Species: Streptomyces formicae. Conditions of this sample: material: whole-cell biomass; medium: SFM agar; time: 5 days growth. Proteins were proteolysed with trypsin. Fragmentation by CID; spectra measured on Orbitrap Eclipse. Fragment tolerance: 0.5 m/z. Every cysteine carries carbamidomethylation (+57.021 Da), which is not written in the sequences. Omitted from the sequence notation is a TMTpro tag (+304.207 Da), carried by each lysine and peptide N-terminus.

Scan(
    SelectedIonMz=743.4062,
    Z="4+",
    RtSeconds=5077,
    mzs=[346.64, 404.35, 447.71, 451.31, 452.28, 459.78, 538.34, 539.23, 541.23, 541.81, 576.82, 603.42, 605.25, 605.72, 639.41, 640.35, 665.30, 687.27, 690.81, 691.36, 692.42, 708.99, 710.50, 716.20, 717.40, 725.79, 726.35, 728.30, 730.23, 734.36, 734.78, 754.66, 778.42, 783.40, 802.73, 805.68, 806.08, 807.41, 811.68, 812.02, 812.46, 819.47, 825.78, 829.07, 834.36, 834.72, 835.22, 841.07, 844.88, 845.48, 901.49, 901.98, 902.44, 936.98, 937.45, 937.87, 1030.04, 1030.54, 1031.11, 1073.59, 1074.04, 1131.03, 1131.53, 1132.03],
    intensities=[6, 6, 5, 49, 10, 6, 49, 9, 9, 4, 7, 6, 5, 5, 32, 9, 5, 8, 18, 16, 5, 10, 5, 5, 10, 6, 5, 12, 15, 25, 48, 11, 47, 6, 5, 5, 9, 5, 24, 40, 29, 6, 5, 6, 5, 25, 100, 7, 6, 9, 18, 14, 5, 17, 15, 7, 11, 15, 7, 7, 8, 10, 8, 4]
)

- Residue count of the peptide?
  It contains 23 residues.

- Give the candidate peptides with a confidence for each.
  - DDVQGVYAGLRPLLAGESDATSK (99%)

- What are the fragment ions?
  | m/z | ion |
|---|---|
| 451.31 | y1+ |
| 538.34 | y2+ |
| 639.41 | y3+ |
| 734.36 | a4+ |
| 1030.54 | b17++ |
| 1131.03 | b19++ |
| 452.28 | y1+ isotope |
| 539.23 | y2+ isotope |
| 640.35 | y3+ isotope |
| 1074.04 | b18++ |
| 844.88 | b13++ |
| 819.47 | b5+ |
| 710.50 | y4+ |

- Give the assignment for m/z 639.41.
  mz=639.41; ion=y3+; description=the last 3 residues (TSK), charge 1+

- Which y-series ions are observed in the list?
  y1, y2, y3 and y4.